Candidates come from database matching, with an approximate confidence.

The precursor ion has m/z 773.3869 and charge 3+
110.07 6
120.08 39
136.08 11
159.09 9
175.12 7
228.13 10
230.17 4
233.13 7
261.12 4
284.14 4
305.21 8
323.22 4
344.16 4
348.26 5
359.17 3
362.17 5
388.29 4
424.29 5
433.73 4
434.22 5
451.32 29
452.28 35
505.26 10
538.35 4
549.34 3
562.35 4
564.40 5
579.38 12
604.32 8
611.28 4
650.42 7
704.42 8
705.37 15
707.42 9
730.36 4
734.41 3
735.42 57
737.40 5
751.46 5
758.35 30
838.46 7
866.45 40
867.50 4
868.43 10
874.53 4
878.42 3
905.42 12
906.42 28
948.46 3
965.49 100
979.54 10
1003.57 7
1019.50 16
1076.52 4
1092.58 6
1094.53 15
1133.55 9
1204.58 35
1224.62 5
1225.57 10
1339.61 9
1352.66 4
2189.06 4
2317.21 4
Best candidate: (tmtpro)-FPWMLNMEPYTVAGMAR
How sure: 99%
Close rivals: none close
Elemental formula: C100[13C]7H161N23[15N]2O26S3; Monoisotopic mass: 2317.1382 Da; Error: +0.3 ppm; Matched intensity: 62%; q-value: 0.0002; Observed mass: 2317.139 Da; Stretches of unproven order: G14-A16
Fragment matches: 120.08: imm F, 136.08: imm Y, 159.09: imm W, 175.12: y1, 228.13: internal LN, 233.13: internal PY-CO, 261.12: internal PY, 284.14: internal PW, 305.21: tag ion, 344.16: internal PYT-H2O, 359.17: internal MLN, 362.17: internal PYT, 424.29: a1, 434.22: y4, 452.28: b1, 505.26: y5, 549.34: b2, 604.32: y6, 705.37: y7, 707.42: a3, 735.42: b3, 838.46: a4, 866.45: b4, 868.43: y8, 948.46: y9-NH3, 965.49: y9, 979.54: b5, 1076.52: y10-H2O, 1094.53: y10, 1224.62: b7, 1225.57: y11, 1339.61: y12

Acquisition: The sample under study is from Rattus norvegicus. Sample conditions: material: hippocampus; time: young adult (8 weeks old at start); tmt mix: ethanol gavage and water gavage rats; fraction: 24. Proteins were digested with trypsin. Recorded on Q Exactive HF.